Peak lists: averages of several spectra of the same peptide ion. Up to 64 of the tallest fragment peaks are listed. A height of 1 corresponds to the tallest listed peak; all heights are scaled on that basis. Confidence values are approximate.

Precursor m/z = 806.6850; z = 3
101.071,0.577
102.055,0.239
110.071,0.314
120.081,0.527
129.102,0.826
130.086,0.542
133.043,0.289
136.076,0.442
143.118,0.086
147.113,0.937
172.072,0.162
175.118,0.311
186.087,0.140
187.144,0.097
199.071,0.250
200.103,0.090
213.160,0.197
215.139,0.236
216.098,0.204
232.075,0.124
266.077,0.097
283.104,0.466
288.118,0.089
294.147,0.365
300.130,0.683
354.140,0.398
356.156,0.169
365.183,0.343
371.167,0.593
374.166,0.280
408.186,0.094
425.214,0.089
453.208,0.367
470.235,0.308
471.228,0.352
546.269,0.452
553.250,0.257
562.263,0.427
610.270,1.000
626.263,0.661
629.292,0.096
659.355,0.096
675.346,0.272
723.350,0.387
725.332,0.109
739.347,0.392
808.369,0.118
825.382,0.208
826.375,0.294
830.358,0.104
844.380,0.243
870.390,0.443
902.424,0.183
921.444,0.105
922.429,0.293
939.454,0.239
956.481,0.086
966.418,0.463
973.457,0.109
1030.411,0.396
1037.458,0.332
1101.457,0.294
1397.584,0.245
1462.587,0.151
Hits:
- NGQAVGTN[Deamidated]TIGSSEAC[Carbamidomethyl]M[Oxidation]LGGMAM[Oxidation]K (prob. 0.85)
- NGQAVGTN[Deamidated]TIGSSEAC[Carbamidomethyl]MLGGM[Oxidation]AM[Oxidation]K (prob. 0.15)
Modified residues: deamidation on N8, carbamidomethylation on C16, oxidation on M17 and oxidation on M23; Matched intensity: 66%; Bond coverage: 14 of 23; Stretches of unproven order: N1-G2, G6-T9, I10-E14, G20-M21
Peak labels (best match):
101.07 imm Q
102.06 imm E
129.10 y1-H2O
130.09 y1-NH3
133.04 imm C(cam)
147.11 y1
172.07 b2
186.09 internal-GQ
187.14 internal-TI-CO
200.10 internal-QA
215.14 internal-TI
232.08 internal-AC[Carbamidomethyl]
283.10 b3-NH3
288.12 internal-SEA
294.15 y2
300.13 b3
354.14 b4-NH3
365.18 y3
371.17 b4
453.21 b5-NH3
470.24 b5
546.27 y6-CH4SO
553.25 y5
610.27 y6
659.36 y7-CH4SO
723.35 y7
826.38 b9-H2O
844.38 b9
870.39 y8
939.45 b10-H2O
966.42 y9-CH4SO
1030.41 y9
1037.46 y10-CH4SO
1101.46 y10
1397.58 y14-CH4SO

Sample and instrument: Species: Escherichia coli. Fragment ions were generated by HCD.